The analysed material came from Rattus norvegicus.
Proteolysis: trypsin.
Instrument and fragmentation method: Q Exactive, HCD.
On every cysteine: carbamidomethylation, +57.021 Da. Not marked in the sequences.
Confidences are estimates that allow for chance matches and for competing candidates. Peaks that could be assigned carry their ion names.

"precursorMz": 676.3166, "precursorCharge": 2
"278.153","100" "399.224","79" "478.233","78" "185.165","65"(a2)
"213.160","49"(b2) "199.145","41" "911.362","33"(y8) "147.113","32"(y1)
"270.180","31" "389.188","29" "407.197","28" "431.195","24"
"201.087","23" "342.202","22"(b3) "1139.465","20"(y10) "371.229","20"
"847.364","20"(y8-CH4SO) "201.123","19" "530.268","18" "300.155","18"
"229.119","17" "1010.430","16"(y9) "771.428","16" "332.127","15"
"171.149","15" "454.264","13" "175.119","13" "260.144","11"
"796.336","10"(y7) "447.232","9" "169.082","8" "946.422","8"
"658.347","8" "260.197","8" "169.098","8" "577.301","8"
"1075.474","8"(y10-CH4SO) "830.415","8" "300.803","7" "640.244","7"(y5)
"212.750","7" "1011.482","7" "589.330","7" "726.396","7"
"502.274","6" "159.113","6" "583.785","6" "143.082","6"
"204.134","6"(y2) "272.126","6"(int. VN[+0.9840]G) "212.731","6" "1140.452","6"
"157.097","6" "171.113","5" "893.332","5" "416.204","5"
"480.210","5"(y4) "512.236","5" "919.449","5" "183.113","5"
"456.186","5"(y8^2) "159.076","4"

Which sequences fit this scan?
1. IVEVN[+0.9840]GVCM[+15.9949]EGK (confidence 99%)

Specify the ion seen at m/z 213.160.
The peak at m/z 213.160 belongs to b2, i.e. the first 2 residues (IV), charge 1+.